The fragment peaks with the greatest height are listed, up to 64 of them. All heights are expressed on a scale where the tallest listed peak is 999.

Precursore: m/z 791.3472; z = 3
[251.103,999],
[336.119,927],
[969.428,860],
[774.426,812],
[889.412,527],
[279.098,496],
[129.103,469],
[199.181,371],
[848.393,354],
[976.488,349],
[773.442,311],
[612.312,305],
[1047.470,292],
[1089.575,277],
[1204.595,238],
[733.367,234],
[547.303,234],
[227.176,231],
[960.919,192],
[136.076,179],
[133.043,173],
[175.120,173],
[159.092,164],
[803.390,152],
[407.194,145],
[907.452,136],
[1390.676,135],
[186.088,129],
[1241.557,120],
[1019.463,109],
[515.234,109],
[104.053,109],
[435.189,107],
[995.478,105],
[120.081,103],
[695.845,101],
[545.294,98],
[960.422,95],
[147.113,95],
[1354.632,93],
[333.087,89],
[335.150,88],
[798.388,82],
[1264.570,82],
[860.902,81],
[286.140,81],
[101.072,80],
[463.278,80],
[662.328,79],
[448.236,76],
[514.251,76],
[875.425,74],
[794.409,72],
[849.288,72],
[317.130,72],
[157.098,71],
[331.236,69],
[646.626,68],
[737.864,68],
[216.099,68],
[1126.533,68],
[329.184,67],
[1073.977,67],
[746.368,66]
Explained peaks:
175.120	y1 +R
448.236	y3 +VC(+71.04)
547.303	y4 +V
662.328	y5 +D
733.367	y6 +A
848.393	y7 +D
976.488	y8 +K
1089.575	y9 +I
545.294	y9 2+
1204.595	y10 +D
1390.676	y11 +W
695.845	y11 2+
1047.470	y18 2+
279.098	b2 +DY
251.103	a2
286.140	ADV internal
317.130	VC(+57.02)G internal
333.087	C(+57.02)GD internal
133.043	immonium C(cam)
136.076	immonium Y
159.092	immonium W
Call: DYAVC(+57.02)GDNSWDIKDADVVC(+71.04)R (prob. 0.75)
Observed mass: 2371.020 Da

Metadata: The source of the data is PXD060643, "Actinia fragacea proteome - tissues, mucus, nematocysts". The sample was obtained from Actinia fragacea. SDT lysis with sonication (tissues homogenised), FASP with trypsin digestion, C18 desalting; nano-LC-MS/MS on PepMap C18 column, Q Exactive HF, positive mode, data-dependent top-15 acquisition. Enzyme used for proteolysis: trypsin. Note that the data were acquired on Q Exactive HF with HCD fragmentation.